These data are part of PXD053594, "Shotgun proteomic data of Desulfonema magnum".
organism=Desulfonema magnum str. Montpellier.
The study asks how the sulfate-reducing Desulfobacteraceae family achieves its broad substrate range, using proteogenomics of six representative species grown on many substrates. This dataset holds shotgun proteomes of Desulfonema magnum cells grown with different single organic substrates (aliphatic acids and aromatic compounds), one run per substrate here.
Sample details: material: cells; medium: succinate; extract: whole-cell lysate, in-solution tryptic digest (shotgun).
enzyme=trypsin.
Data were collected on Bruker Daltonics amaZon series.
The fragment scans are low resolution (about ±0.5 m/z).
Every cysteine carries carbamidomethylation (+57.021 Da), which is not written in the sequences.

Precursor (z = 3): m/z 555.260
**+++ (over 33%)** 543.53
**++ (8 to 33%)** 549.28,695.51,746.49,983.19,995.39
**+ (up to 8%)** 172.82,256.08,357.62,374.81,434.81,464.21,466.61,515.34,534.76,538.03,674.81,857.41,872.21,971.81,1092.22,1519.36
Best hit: ATTPQHCPGYEQFK
Conf.: 0.90
Modifications: only the fixed ones
Molecular formula: C73H106N20O23S
Cleavages seen: 3 of 13
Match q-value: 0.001
Neutral mass: 1662.758 Da
Order not fixed by the main ion series: A1-T2, P4-C7, P8-K14
Fragment assignments: 256.08 is b3-H2O; 434.81 is y7++; 464.21 is y11+++; 549.28 is precursor-H2O+++; 695.51 is y11++; 746.49 is y12++